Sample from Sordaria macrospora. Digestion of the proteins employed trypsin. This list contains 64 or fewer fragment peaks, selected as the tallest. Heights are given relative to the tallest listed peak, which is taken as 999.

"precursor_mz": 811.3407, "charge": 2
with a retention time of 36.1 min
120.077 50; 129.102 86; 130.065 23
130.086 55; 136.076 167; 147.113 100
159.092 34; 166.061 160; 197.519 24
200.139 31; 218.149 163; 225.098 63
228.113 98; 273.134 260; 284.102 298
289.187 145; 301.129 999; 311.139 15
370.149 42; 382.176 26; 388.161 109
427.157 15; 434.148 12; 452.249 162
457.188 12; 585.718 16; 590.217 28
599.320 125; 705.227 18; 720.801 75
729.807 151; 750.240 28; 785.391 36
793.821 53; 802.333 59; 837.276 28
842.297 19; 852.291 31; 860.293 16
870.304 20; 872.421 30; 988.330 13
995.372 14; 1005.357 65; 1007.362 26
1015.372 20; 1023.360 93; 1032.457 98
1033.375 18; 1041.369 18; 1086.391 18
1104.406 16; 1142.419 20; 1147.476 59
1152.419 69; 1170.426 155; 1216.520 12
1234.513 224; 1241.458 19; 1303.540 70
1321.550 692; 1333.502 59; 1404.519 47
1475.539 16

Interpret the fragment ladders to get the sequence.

The precursor at m/z 811.3407 with charge 2+ has a neutral mass of 1620.667 Da.

y series, read from the C-terminus, beginning at water plus a proton (19.018):
y1 147.113: +128.095 = K
y2 218.149: +71.036 = A
y3 289.187: +71.038 = A
y4 452.249: +163.062 = Y
y5 599.320: +147.071 = F
y6 785.391: +186.071 = W
y7 872.421: +87.030 = S
y8 1032.457: +160.036 = C(+57.02)
y9 1147.476: +115.019 = D
y10 1234.513: +87.037 = S
y11 1321.550: +87.037 = S
MH+ exceeds the last y ion by 300.12, corresponding to a gap consistent with H + Y, or N + W

In the b series, reading runs from the N-terminus and begins at a proton (1.007):
b2 301.129: +300.122 = a gap consistent with H + Y, or N + W
b3 388.161: +87.032 = S
b5 590.217: +202.056 = a gap consistent with D + S
b6 750.240: +160.023 = C(+57.02)
b7 837.276: +87.036 = S
b8 1023.360: +186.084 = W
b9 1170.426: +147.066 = F
b10 1333.502: +163.076 = Y
Gap between the last b ion and the whole peptide (MH+, less water): 270.16 = a gap consistent with N + R

That gives (300.122 Da)SSDC[+57.0215]SWFYAAK; these steps do not settle the rest.

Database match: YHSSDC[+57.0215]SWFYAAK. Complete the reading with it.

YH weighs 300.122, for the gap of 300.122.
Its calculated mass is 1620.667 Da, and the precursor gives 1620.667.

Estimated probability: 0.99
Matched peaks:
m/z 147.113: y(1)
m/z 218.149: y(2)
m/z 289.187: y(3)
m/z 452.249: y(4)
m/z 599.320: y(5)
m/z 785.391: y(6)
m/z 872.421: y(7)
m/z 1032.457: y(8)
m/z 1147.476: y(9)
m/z 1234.513: y(10)
m/z 1321.550: y(11)
m/z 729.807: y(12)^2+
m/z 301.129: b(2)
m/z 388.161: b(3)
m/z 590.217: b(5)
m/z 750.240: b(6)
m/z 837.276: b(7)
m/z 1023.360: b(8)
m/z 1170.426: b(9)
m/z 585.718: b(9)^2+
m/z 1333.502: b(10)
m/z 1404.519: b(11)
m/z 129.102: y(1)-18
m/z 130.086: y(1)-17
m/z 200.139: y(2)-18
m/z 1216.520: y(10)-18
m/z 1303.540: y(11)-18
m/z 720.801: y(12)-18^2+
m/z 370.149: b(3)-18
m/z 457.188: b(4)-18
m/z 1005.357: b(8)-18
m/z 1152.419: b(9)-18
m/z 273.134: a(2)
m/z 995.372: a(8)
m/z 802.333: precursor-18^2+
m/z 225.098: int. HS
m/z 311.139: int. FY
m/z 382.176: int. FYA
m/z 427.157: int. HSSD
m/z 434.148: int. C[+57.0215]SW
m/z 136.076: Imm-Y
m/z 159.092: Imm-W